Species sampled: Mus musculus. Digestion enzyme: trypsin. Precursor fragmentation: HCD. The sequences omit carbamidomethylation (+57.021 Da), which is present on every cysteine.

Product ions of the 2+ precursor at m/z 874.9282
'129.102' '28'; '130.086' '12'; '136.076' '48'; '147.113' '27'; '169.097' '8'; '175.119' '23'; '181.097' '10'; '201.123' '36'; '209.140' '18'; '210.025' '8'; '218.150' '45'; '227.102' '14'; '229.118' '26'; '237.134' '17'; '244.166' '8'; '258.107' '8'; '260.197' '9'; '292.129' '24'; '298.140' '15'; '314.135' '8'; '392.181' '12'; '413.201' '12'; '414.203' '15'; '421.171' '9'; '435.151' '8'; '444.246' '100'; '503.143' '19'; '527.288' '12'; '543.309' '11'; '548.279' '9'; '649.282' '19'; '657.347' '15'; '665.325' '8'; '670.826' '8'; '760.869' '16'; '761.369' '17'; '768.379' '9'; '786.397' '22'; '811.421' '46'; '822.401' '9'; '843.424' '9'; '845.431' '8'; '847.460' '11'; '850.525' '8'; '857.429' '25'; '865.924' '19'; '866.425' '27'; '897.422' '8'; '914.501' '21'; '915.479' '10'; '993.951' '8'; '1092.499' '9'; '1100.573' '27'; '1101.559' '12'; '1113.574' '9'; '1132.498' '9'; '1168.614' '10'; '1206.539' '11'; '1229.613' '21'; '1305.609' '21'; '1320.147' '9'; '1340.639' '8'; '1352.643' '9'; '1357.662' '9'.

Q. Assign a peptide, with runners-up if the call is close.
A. DLYQEWKENVPEAK
Assignment confidence: 99%

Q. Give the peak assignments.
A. [(129.102, "y(1)-H2O"), (130.086, "y(1)-NH3"), (136.076, "Y immonium"), (147.113, "y(1)"), (201.123, "a(2)"), (218.150, "y(2)"), (227.102, "PE internal"), (229.118, "b(2)"), (258.107, "QE internal"), (292.129, "YQ internal"), (298.140, "PEA internal"), (392.181, "b(3)"), (421.171, "YQE internal"), (444.246, "y(4)"), (543.309, "y(5)"), (649.282, "b(5)"), (670.826, "y(11)-NH3^2+"), (760.869, "y(12)^2+"), (761.369, "y(12)^2+ 13C"), (786.397, "y(7)"), (865.924, "p-H2O^2+"), (866.425, "p-H2O^2+ 13C"), (1092.499, "b(8)"), (1100.573, "y(9)"), (1206.539, "b(9)"), (1229.613, "y(10)"), (1305.609, "b(10)"), (1340.639, "y(11)-NH3"), (1357.662, "y(11)")]